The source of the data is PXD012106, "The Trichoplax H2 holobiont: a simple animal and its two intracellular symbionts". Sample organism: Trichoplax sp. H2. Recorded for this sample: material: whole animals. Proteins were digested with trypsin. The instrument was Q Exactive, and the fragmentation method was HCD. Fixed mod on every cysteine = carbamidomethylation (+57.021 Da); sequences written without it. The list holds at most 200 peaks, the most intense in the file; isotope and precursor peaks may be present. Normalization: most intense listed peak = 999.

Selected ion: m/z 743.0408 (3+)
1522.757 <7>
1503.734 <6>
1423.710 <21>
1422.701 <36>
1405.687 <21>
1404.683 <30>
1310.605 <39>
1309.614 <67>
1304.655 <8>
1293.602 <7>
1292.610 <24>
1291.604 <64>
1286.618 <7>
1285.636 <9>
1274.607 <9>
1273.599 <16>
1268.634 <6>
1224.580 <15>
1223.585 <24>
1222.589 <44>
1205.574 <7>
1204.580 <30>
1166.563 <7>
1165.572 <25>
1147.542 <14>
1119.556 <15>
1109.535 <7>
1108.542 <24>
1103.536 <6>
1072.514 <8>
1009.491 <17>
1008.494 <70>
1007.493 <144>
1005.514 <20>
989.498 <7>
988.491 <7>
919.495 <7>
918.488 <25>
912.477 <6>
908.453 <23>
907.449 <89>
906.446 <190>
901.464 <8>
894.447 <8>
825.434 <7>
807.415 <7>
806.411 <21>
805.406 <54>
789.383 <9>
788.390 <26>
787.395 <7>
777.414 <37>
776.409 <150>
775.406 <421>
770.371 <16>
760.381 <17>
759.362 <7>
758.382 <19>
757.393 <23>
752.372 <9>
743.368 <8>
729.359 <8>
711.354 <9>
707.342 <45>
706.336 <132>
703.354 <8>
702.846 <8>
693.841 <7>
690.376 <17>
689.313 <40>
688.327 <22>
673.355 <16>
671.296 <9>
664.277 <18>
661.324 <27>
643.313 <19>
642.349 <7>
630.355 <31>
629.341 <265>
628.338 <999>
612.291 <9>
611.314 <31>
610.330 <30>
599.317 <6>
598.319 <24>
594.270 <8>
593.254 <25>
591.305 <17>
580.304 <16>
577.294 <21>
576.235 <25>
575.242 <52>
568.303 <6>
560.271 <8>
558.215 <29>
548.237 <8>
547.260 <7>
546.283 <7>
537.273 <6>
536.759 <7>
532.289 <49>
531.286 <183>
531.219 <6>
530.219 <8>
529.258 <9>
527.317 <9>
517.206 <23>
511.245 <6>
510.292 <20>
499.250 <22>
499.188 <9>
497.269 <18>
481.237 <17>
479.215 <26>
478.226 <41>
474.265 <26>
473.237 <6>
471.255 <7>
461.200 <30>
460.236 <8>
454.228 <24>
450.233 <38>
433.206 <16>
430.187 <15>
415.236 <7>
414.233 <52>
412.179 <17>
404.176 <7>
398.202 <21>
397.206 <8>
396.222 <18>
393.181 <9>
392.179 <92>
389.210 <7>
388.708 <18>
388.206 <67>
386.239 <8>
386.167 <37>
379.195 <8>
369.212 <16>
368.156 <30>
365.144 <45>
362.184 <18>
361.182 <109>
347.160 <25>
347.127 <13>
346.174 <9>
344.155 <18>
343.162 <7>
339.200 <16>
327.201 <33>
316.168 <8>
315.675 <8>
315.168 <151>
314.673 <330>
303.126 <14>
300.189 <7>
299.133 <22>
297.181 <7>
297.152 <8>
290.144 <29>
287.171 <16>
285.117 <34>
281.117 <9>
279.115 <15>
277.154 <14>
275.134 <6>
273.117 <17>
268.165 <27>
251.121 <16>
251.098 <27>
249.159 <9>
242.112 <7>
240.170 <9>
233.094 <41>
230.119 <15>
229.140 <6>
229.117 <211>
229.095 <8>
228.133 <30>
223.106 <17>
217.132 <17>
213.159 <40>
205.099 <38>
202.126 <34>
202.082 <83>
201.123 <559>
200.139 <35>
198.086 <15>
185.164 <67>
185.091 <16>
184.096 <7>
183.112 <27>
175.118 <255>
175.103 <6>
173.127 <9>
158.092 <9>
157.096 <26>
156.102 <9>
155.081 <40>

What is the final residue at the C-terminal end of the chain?
Arginine (R)

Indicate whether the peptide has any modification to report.
No.

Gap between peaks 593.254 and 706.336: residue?
For a gap of 113.082, the match is leucine or isoleucine (L/I), with residue mass 113.084.

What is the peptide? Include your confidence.
DLYSNIVLSGGTTMFPGIADR - confident

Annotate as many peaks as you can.
175.118 = y1 | 290.144 = y2 | 361.182 = y3 | 474.265 = y4 | 531.286 = y5 | 628.338 = y6 | 314.673 = y6^2 | 775.406 = y7 | 388.206 = y7^2 | 906.446 = y8 | 1007.493 = y9 | 1108.542 = y10 | 1222.589 = y12 | 1309.614 = y13 | 1422.701 = y14 | 229.117 = b2 | 392.179 = b3 | 479.215 = b4 | 593.254 = b5 | 706.336 = b6 | 805.406 = b7 | 918.488 = b8 | 1005.514 = b9 | 1119.556 = b11 | 158.092 = y1-NH3 | 273.117 = y2-NH3 | 344.155 = y3-NH3 | 610.330 = y6-H2O | 611.314 = y6-NH3 | 757.393 = y7-H2O | 758.382 = y7-NH3 | 1147.542 = y11-H2O | 1204.580 = y12-H2O | 1291.604 = y13-H2O | 1404.683 = y14-H2O | 702.846 = y14-H2O^2 | 461.200 = b4-H2O | 575.242 = b5-H2O | 688.327 = b6-H2O | 689.313 = b6-NH3 | 787.395 = b7-H2O | 901.464 = b8-NH3 | 988.491 = b9-NH3 | 201.123 = a2 | 777.414 = a7 | 155.081 = int(PG) | 185.164 = int(IV-CO) | 200.139 = int(NI-CO) | 202.082 = int(SN) | 205.099 = int(TM-CO) | 213.159 = int(IV) | 228.133 = int(NI) | 233.094 = int(TM) | 249.159 = int(LY-CO) | 251.121 = int(MF-CO) | 268.165 = int(PGI) | 277.154 = int(LY) | 279.115 = int(MF) | 300.189 = int(VLS) | 303.126 = int(SGGT) | 327.201 = int(NIV) | 339.200 = int(PGIA) | 365.144 = int(YSN) | 414.233 = int(SNIV) | 454.228 = int(PGIAD) | 478.226 = int(LYSN) | 202.126 = a2+i | 230.119 = b2+i | 362.184 = y3+i | 388.708 = y7^2+i | 389.210 = y7^2+2i | 393.181 = b3+i | 415.236 = int(SNIV)+i | 532.289 = y5+i | 629.341 = y6+i | 703.354 = y14-H2O^2+i | 707.342 = b6+i | 776.409 = y7+i | 806.411 = b7+i | 807.415 = b7+2i | 907.449 = y8+i | 908.453 = y8+2i | 919.495 = b8+i | 989.498 = b9-NH3+i | 1008.494 = y9+i | 1009.491 = y9+2i | 1205.574 = y12-H2O+i | 1223.585 = y12+i | 1224.580 = y12+2i | 1292.610 = y13-H2O+i | 1293.602 = y13-H2O+2i | 1405.687 = y14-H2O+i | 1423.710 = y14+i

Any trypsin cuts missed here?
No site was missed.

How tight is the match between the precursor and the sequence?
We calculate m/z 743.0403, so the error is +0.7 ppm.

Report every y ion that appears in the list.
y1, y2, y3, y4, y5, y6, y7, y8, y9, y10, y12, y13 and y14.

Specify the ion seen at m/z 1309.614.
It is y13 at m/z 1309.614: the last 13 residues (SGGTTMFPGIADR), charge 1+.